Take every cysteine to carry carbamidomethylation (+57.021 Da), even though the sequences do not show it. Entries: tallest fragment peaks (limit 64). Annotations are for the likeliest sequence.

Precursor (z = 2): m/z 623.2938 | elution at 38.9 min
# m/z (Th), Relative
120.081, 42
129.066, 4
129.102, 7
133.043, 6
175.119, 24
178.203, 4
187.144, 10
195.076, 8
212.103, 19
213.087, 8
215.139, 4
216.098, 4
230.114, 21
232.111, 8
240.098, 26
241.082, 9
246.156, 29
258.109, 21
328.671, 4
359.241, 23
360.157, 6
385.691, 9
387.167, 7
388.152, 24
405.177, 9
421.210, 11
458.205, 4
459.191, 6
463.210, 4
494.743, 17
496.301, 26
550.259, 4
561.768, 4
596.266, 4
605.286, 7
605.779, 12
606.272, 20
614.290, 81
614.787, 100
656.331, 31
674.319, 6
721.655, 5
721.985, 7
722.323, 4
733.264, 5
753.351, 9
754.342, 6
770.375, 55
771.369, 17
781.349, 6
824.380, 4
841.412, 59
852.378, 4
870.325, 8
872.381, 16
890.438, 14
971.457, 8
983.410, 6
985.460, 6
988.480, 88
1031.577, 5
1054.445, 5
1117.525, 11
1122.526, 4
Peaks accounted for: {"175.119": "y1 +R", "246.156": "y2 +A", "359.241": "y3 +L", "496.301": "y4 +H", "656.331": "y5 +C", "328.671": "y5(2+)", "770.375": "y6 +N", "385.691": "y6(2+)", "841.412": "y7 +A", "421.210": "y7(2+)", "988.480": "y8 +F", "494.743": "y8(2+)", "1117.525": "y9 +E", "258.109": "b2 +QE", "405.177": "b3 +F", "753.351": "y6-NH3", "824.380": "y7-NH3", "971.457": "y8-NH3", "550.259": "y9-H2O(2+)", "240.098": "b2-H2O", "241.082": "b2-NH3", "387.167": "b3-H2O", "388.152": "b3-NH3", "458.205": "b4-H2O", "459.191": "b4-NH3", "733.264": "b6-NH3", "870.325": "b7-NH3", "983.410": "b8-NH3", "1054.445": "b9-NH3", "230.114": "a2", "614.290": "precursor-H2O(2+)", "614.787": "precursor-NH3(2+)", "120.081": "imm. F", "133.043": "imm. C(cam)"}
Best match: QEFANCHLAR (confidence 99%)
Mods: only the fixed ones
Precursor error: +0.8 ppm
Measured neutral mass: 1244.573 Da
Specificity: one end was not made by the enzyme

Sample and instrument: Source organism: Macaca mulatta. Sample conditions: material: depleted plasma; health: cortical injury of primary motor cortex; time: 14 days after injury (before second infusion). The proteins were cleaved with trypsin. Measured on Orbitrap Fusion Lumos (HCD).